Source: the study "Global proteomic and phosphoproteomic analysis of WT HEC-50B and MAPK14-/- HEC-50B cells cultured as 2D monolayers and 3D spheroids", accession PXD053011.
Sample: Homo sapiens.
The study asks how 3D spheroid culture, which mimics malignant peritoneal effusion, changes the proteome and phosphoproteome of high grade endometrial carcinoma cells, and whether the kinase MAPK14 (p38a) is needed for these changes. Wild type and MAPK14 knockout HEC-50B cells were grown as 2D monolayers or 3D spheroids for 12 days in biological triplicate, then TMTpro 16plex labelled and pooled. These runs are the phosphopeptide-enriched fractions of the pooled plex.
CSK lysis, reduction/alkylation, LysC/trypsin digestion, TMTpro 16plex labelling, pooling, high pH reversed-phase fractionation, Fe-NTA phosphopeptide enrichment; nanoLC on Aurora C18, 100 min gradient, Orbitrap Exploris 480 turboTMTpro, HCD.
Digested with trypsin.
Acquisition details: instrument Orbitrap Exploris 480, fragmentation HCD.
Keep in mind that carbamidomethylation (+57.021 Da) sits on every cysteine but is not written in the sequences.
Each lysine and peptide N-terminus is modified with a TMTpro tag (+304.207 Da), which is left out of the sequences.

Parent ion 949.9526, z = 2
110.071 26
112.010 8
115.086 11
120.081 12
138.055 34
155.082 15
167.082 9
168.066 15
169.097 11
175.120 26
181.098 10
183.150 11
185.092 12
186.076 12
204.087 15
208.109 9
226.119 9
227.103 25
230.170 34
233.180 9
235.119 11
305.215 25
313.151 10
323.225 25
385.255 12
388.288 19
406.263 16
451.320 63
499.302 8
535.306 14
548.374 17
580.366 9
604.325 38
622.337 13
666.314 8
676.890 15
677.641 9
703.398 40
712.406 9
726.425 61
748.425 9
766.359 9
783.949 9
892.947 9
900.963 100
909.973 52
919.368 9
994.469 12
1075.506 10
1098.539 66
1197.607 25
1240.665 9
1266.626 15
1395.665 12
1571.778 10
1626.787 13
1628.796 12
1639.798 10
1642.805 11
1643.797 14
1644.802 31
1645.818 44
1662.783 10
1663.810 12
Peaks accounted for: [(175.120, "y1"), (305.215, "tag ion"), (385.255, "y3"), (406.263, "b1"), (499.302, "y4"), (535.306, "b2"), (604.325, "b3-H3PO4"), (703.398, "b4-H3PO4"), (726.425, "y6"), (900.963, "p-H3PO4++"), (1075.506, "b7-H3PO4"), (1098.539, "y9"), (1197.607, "y10"), (1266.626, "y11-H3PO4"), (1395.665, "y12-H3PO4")]
Interpretation: TES(ph)VPCDINNPLR (almost certain, 99%)
Mods: phosphorylation on S3
Formula: C70[13C]7H129N20[15N]2O29PS
Monoisotopic mass: 1897.8930 Da
Precursor mass error: -1.2 ppm
Matched intensity: 37%
Bond coverage: 8 of 12
Taxon: Homo sapiens
Observed mass: 1897.891 Da
Residues the ladder does not order: P5-D7, I8-N9, P11-L12